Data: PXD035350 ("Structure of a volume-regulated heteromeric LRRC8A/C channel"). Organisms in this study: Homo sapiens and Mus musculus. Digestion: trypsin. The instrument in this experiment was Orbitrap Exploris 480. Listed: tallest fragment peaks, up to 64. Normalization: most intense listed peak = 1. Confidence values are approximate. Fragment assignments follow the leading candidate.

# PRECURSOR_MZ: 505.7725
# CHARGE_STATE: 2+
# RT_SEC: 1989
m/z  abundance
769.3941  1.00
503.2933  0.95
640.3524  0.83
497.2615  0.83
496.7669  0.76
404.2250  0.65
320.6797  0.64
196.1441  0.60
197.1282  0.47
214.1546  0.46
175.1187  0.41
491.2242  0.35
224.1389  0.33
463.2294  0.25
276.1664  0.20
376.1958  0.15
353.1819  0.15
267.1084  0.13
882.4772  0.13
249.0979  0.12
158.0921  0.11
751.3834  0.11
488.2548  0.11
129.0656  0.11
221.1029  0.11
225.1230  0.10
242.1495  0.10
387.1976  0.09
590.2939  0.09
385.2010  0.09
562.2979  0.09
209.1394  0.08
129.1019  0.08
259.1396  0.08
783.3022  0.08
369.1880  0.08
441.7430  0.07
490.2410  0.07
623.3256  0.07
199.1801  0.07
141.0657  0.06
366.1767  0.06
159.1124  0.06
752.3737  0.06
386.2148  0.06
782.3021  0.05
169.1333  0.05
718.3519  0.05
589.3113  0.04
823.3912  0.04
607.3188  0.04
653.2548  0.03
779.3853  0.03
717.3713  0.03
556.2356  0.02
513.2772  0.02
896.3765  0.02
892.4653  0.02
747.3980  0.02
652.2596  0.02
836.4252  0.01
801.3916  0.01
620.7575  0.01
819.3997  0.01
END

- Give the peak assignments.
  - y6, 769.3941
- y4, 503.2933
- y5, 640.3524
- parent-NH3 2+, 497.2615
- parent-H2O 2+, 496.7669
- y3, 404.2250
- y5 2+, 320.6797
- a2, 214.1546
- y1, 175.1187
- b4-NH3, 491.2242
- b2-H2O, 224.1389
- y2, 276.1664
- y6-H2O 2+, 376.1958
- b3-H2O, 353.1819
- internal EH, 267.1084
- y7, 882.4772
- internal EH-H2O, 249.0979
- y1-NH3, 158.0921
- y6-H2O, 751.3834
- b2-NH3, 225.1230
- b2, 242.1495
- y3-NH3, 387.1976
- b5-NH3, 590.2939
- y6 2+, 385.2010
- y2-NH3, 259.1396
- y7 2+, 441.7430
- b4-H2O, 490.2410
- y5-NH3, 623.3256
- internal EHV, 366.1767
- y6-NH3, 752.3737
- y3-H2O, 386.2148
- b6-NH3, 718.3519
- b5-H2O, 589.3113
- b5, 607.3188
- b6-H2O, 717.3713
- b7, 836.4252
- b7-NH3, 819.3997

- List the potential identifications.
  1. QLEHVQTR (99%)

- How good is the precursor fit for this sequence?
  m/z calculated: 505.7725. Resulting error: 0.0 ppm.

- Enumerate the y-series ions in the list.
  y1, y2, y3, y4, y5, y6 and y7.

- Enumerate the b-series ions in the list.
  b2, b5 and b7.